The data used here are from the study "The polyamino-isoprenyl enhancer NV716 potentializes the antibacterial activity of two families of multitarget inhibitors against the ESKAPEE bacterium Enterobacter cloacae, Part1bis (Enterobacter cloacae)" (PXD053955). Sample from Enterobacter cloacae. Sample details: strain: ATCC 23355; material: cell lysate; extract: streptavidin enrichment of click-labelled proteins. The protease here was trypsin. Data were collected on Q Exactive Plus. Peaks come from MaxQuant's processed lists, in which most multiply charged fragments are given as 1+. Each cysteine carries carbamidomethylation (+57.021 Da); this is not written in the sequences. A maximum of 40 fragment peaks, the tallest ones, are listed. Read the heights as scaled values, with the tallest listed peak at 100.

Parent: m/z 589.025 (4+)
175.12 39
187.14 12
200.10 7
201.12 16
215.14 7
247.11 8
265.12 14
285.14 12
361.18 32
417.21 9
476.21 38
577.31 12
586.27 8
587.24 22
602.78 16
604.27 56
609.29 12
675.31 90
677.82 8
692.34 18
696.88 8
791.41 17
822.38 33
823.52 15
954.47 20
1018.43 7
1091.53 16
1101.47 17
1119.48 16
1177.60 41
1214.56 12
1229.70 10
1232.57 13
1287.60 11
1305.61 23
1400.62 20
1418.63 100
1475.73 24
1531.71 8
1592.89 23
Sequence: HFDEM(+15.99)KDVTIADLFAQDADR
Estimated confidence: almost certain
Mods: oxidation on M5; Calculated mass: 2352.0692 Da; Intensity explained: 65%; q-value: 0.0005; Precursor neutral mass: 2352.071 Da
Fragment ions: y1 = 175.12, y3 = 361.18, y4 = 476.21, y5 = 604.27, y6 = 675.31, y7 = 822.38, b2 = 285.14, b8 = 1018.43, b9 = 1119.48, b10 = 1232.57, b12 = 1418.63, b13 = 1531.71, y5-17 = 587.24, y11-17(2+) = 609.29, b9-18 = 1101.47, b10-18 = 1214.56, b12-18 = 1400.62, int. TI-28 = 187.14, int. AQ = 200.10, int. VT = 201.12, int. TI = 215.14